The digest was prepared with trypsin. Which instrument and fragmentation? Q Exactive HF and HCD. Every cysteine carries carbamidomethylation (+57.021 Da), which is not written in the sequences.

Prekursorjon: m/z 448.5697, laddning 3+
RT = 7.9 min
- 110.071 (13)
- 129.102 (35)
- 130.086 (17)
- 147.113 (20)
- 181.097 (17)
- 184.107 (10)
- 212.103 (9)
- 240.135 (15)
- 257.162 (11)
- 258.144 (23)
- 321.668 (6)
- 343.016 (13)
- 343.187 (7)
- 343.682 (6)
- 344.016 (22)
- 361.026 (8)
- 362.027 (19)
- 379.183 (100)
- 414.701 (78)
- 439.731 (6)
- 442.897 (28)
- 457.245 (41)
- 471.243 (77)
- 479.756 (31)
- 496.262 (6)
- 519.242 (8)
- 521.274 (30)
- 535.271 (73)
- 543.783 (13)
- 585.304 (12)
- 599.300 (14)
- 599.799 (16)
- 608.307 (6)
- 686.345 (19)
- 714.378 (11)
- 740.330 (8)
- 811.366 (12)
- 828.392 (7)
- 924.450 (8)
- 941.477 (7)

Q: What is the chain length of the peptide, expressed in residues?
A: Residue count: 11.

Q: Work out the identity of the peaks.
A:
- y1-H2O, 129.102
- y1-NH3, 130.086
- y1, 147.113
- y2-H2O, 257.162
- y2-NH3, 258.144
- b5^2+, 321.668
- b6^2+, 379.183
- b7^2+, 414.701
- prec-NH3^3+, 442.897
- b8^2+, 471.243
- b4-NH3, 496.262
- b9^2+, 535.271
- y10-H2O^2+, 585.304
- b10^2+, 599.300
- b10^2+ isotope, 599.799
- b6-NH3, 740.330
- b7-NH3, 811.366
- b7, 828.392
- b8-NH3, 924.450
- b8, 941.477

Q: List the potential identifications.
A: RRAEEDALQQK
Confidence in the match: almost certain
Other possibilities: none in contention

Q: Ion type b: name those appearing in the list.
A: b5, b6, b7, b8, b9 and b10.

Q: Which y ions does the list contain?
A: y1.

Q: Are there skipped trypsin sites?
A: Total missed: 2 (after R1 and R2).

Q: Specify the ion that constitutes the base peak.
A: m/z 379.183, ion b6^2+, the first 6 residues (RRAEED), charge 2+.